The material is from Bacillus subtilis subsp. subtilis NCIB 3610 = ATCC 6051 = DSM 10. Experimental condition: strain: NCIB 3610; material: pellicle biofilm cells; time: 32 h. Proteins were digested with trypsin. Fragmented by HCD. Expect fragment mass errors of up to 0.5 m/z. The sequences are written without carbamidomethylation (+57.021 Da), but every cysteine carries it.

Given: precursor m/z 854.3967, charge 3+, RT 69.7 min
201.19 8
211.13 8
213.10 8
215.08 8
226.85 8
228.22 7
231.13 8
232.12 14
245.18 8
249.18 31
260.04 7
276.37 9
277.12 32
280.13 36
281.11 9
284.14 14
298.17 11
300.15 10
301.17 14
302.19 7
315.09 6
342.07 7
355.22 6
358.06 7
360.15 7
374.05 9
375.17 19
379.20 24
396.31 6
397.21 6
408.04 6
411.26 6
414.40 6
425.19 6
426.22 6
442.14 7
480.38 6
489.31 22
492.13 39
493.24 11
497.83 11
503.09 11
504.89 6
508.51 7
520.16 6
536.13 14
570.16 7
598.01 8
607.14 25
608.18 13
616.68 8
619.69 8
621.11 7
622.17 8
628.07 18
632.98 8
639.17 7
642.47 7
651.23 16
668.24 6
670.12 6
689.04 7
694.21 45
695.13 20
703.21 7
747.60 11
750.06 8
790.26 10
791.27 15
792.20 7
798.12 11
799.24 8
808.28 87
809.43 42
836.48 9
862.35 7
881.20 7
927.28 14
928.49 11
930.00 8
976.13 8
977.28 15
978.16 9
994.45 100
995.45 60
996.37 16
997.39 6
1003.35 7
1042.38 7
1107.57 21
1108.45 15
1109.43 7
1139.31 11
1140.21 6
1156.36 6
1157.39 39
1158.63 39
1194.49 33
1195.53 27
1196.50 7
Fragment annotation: 232.12 is y2 +GR; 379.20 is y3 +F; 492.13 is y4 +I; 607.14 is y5 +D; 694.21 is y6 +S; 808.28 is y7 +N; 994.45 is y8 +W; 497.83 is y8²⁺; 1107.57 is y9 +I; 1194.49 is y10 +S; 598.01 is y10²⁺; 277.12 is b2 +YL; 408.04 is b3 +M; 536.13 is b4 +Q; 651.23 is b5 +D; 798.12 is b6 +F; 927.28 is b7 +E; 1042.38 is b8 +D; 1157.39 is b9 +D; 628.07 is b10²⁺ +P; 215.08 is y2-NH3; 790.26 is y7-H2O; 791.27 is y7-NH3; 1139.31 is b9-H2O; 249.18 is a2; 493.24 is y4 M+1; 608.18 is y5 M+1; 695.13 is y6 M+1; 792.20 is y7-NH3 M+1; 809.43 is y7 M+1; 995.45 is y8 M+1; 1108.45 is y9 M+1; 1140.21 is b9-H2O M+1; 1195.53 is y10 M+1
Peptide: YLMQDFEDDPLSIWNSDIFGR 99%
Modifications: none
Monoisotopic mass: 2560.1580 Da
Mass error: +4.0 ppm
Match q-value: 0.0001
Protein: Stage IV sporulation protein A (spoIVA, P35149)
Residues: 427-447
Protein's organism: Bacillus subtilis
Order not fixed by the main ion series: Y1-L2, G20-R21